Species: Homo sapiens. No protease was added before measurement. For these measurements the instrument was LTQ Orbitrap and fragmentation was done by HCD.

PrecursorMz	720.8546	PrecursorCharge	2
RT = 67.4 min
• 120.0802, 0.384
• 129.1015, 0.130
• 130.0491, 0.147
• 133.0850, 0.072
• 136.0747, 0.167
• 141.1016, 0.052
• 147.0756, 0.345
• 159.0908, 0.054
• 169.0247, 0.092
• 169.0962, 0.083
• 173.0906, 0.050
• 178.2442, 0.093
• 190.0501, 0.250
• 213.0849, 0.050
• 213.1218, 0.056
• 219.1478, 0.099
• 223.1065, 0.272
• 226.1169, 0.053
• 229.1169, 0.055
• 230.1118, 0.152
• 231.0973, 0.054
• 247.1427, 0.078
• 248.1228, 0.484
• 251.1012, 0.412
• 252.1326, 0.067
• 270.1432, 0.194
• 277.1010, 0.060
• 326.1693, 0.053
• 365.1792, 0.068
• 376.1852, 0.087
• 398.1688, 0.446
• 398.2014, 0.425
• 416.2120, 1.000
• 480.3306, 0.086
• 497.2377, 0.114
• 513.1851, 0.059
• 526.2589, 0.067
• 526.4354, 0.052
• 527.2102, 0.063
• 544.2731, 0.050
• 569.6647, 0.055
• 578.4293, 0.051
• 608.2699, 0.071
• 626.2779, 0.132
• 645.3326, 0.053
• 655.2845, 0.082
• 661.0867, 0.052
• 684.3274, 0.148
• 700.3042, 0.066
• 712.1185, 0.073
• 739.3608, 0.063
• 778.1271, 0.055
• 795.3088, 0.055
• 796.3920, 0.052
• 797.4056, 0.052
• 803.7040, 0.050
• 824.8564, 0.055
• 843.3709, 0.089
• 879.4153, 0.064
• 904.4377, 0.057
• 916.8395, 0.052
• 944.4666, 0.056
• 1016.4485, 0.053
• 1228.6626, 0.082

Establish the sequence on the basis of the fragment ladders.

The precursor at m/z 720.8546, charge 2+, has a neutral mass of 1439.695 Da.

y series, read from the C-terminus, beginning at water plus a proton (19.018):
y1 147.0756: +128.0578 = Q
y2 248.1228: +101.0472 = T
y4 416.2120: +168.0892 = tentatively A + P, order unknown
y5 544.2731: +128.0611 = Q
y? 944.4666: +400.1935 = an unresolved gap
From the end of the y ladder to the whole peptide (MH+): 496.24 = an unresolved gap

The b series goes from the N-terminus, and its starting value is a proton (1.007):
b2 251.1012: +250.0939 = tentatively C + F, or S + Y, order unknown
b3 398.1688: +147.0676 = F
b4 497.2377: +99.0689 = V
b5 626.2779: +129.0402 = E
b6 739.3608: +113.0829 = L/I
b7 796.3920: +57.0312 = G

Across the two ladders, b 796.3920 to the complement of y 544.2731: 101.04 = T

Sequence with mass gaps: <gap 250.0939>FVELGTQ<gap 168.0892>TQ. L is written for L/I.

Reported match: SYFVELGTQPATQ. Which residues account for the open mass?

- SY: calculated 250.095, observed 250.0939
- PA: calculated 168.090, observed 168.0892
Its calculated mass is 1439.693 Da, and the precursor gives 1439.695.

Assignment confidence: 99%
Peak annotations: y1 = 147.0756 | y2 = 248.1228 | y4 = 416.2120 | y5 = 544.2731 | y9 = 944.4666 | b2 = 251.1012 | b3 = 398.1688 | b4 = 497.2377 | b5 = 626.2779 | b6 = 739.3608 | b7 = 796.3920 | y1-NH3 = 130.0491 | y2-H2O = 230.1118 | y2-NH3 = 231.0973 | y4-H2O = 398.2014 | y5-H2O = 526.2589 | y7-H2O = 684.3274 | y8-H2O = 797.4056 | b5-H2O = 608.2699 | b8-H2O = 879.4153 | a2 = 223.1065 | internal PA-CO = 141.1016 | internal PA = 169.0962 | internal AT = 173.0906 | internal FV-CO = 219.1478 | internal QP = 226.1169 | internal VE = 229.1169 | internal FV = 247.1427 | internal PAT-H2O = 252.1326 | internal PAT = 270.1432 | internal FVE = 376.1852 | imm. F = 120.0802 | imm. Y = 136.0747